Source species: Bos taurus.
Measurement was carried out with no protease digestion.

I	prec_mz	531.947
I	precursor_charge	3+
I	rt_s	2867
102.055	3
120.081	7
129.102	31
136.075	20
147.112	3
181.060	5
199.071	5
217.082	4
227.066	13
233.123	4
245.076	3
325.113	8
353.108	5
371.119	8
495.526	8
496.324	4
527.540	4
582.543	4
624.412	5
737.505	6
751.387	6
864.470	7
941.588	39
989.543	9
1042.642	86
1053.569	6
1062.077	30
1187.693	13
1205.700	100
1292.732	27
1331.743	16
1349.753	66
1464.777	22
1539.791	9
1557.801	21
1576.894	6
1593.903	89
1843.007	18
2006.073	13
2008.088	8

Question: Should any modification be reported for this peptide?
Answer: No modification to report.

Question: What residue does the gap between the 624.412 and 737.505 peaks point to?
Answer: A gap of 113.093 fits leucine or isoleucine (L/I), residue mass 113.084.

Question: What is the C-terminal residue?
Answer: That is lysine (K).

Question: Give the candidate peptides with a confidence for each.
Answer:
* EDGSYTGFIKVHLK (prob. 99%)

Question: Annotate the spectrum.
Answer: 102.06 is a1, 120.08 is F immonium, 129.10 is y1-H2O, 136.08 is Y immonium, 147.11 is y1, 217.08 is a2, 227.07 is b2-H2O, 245.08 is b2, 371.12 is b4-H2O, 496.32 is y4, 624.41 is y5, 737.51 is y6, 941.59 is y8, 1042.64 is y9, 1187.69 is y10-H2O, 1205.70 is y10, 1292.73 is y11, 1331.74 is y12-H2O, 1349.75 is y12, 1464.78 is y13

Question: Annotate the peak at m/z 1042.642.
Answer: That's y9 at m/z 1042.642, in other words the last 9 residues (TGFIKVHLK), charge 1+.

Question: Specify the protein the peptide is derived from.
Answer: Ras association domain-containing protein 5 (RASSF5, E1BN06), residues 237 to 250.

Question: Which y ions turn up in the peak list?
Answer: y1, y4, y5, y6, y8, y9, y10, y11, y12 and y13.

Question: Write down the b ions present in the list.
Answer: b2.